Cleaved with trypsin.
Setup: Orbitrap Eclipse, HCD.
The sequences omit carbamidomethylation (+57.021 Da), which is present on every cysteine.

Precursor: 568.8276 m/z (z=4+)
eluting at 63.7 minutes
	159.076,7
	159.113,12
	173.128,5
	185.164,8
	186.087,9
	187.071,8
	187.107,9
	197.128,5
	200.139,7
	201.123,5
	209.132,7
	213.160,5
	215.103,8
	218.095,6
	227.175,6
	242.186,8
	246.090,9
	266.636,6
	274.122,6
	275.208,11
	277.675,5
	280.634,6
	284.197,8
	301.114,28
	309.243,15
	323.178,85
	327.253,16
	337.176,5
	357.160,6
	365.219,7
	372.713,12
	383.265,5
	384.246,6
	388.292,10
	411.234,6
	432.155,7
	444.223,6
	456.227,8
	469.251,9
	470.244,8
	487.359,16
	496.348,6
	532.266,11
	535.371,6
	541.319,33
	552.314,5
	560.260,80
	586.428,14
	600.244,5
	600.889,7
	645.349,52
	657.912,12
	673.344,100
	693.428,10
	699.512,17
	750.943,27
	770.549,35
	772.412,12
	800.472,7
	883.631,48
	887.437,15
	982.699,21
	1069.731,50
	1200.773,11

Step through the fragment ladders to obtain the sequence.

With m/z 568.8276 and charge 4+, the precursor has a neutral mass of 2271.281 Da.

The y ladder begins at 19.018 (water plus a proton) and is read from the C-terminus:
y2 275.208: +256.190 = perhaps K + K
y3 388.292: +113.084 = L/I
y4 487.359: +99.067 = V
y5 586.428: +99.069 = V
y6 699.512: +113.084 = L/I
y7 770.549: +71.037 = A
y8 883.631: +113.082 = L/I
y9 982.699: +99.068 = V
y10 1069.731: +87.032 = S
y11 1200.773: +131.042 = M
Last y ion to whole peptide (MH+): 1071.52 = an unread stretch

For the b series, read from the N-terminus and start from a proton (1.007):
b2 187.107: +186.100 = a gap that may be S + V (this step gives no order)
b(n) 560.260: +373.153 = an unread stretch
b(n) 673.344: +113.084 = L/I
b(n) 772.412: +99.068 = V
b(n) 887.437: +115.025 = D

Given the precursor mass, the b ion at 887.437 and the y ion at 1200.773 break bonds that are 185.09 apart: a gap that may be A + N, or G + Q (this step gives no order)

Sequence with mass gaps: {186.100}{373.153}LVD{185.09}MSVLALVVL{256.190}. I and L are not distinguished.

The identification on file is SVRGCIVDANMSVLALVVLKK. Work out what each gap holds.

The gap of 186.100 is SV, calculated 186.100.
The gap of 373.153 is RGC(cam), calculated 373.153.
The gap of 185.09 is AN, calculated 185.080.
The gap of 256.190 is KK, calculated 256.190.
The peptide's calculated mass is 2271.281 Da.

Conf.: confident, 99%
Peak labels: 673.344: b6+ | 560.260: b5+ | 645.349: a6+ | 1069.731: y10+ | 883.631: y8+ | 770.549: y7+ | 301.114: internal-DAN | 750.943: y14++ | 982.699: y9+ | 699.512: y6+ | 487.359: y4+ | 887.437: b8+ | 586.428: y5+ | 657.912: y12++ | 772.412: b7+ | 159.113: a2+ | 275.208: y2+ | 532.266: a5+ | 1200.773: y11+ | 693.428: y13++ | 388.292: y3+ | 187.107: b2+ | 186.087: internal-AN | 246.090: internal-NM | 187.071: internal-DA | 242.186: internal-LK | 185.164: internal-IV-CO | 284.197: internal-VLA | 215.103: internal-VD | 432.155: internal-DANM | 159.076: internal-DA-CO | 600.889: y11++ | 800.472: y15++ | 444.223: b8++ | 274.122: internal-CI | 218.095: internal-NM-CO | 280.634: b5++ | 535.371: y10++ | 337.176: b6++ | 213.160: internal-IV | 383.265: internal-ALVV